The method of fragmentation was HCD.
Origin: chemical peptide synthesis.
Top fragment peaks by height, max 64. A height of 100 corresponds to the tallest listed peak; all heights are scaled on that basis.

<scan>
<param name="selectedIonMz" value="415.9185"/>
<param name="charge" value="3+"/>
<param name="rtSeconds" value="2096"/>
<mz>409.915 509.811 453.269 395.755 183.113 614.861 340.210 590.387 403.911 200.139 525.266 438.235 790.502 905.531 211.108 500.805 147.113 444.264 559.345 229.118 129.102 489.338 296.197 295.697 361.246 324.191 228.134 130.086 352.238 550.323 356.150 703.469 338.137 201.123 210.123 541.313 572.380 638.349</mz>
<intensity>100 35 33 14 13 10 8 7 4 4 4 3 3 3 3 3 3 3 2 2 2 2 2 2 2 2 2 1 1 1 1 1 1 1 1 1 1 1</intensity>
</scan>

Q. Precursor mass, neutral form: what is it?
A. Computed: 1244.734 Da. Method: (m/z − 1.00728) × 3.

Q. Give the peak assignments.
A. parent-H2O+++ at 409.915 | y9++ at 509.811 | y8++ at 453.269 | y7++ at 395.755 | internal SL-H2O at 183.113 | y9+++ at 340.210 | y5+ at 590.387 | a2+ at 200.139 | b5-H2O+ at 525.266 | b4-H2O+ at 438.235 | y7+ at 790.502 | y8+ at 905.531 | b2-NH3+ at 211.108 | y9-H2O++ at 500.805 | y1+ at 147.113 | y8-H2O++ at 444.264 | y10++ at 559.345 | internal ID at 229.118 | y1-H2O+ at 129.102 | y4+ at 489.338 | y5++ at 295.697 | y3+ at 361.246 | b3-NH3+ at 324.191 | b2+ at 228.134 | y1-NH3+ at 130.086 | y6++ at 352.238 | b10++ at 550.323 | y6+ at 703.469 | internal SL at 201.123 | b2-H2O+ at 210.123 | b10-H2O++ at 541.313 | y5-H2O+ at 572.380 | b6-H2O+ at 638.349

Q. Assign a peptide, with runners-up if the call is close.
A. QVIDSLTKTLK (confidence 99%)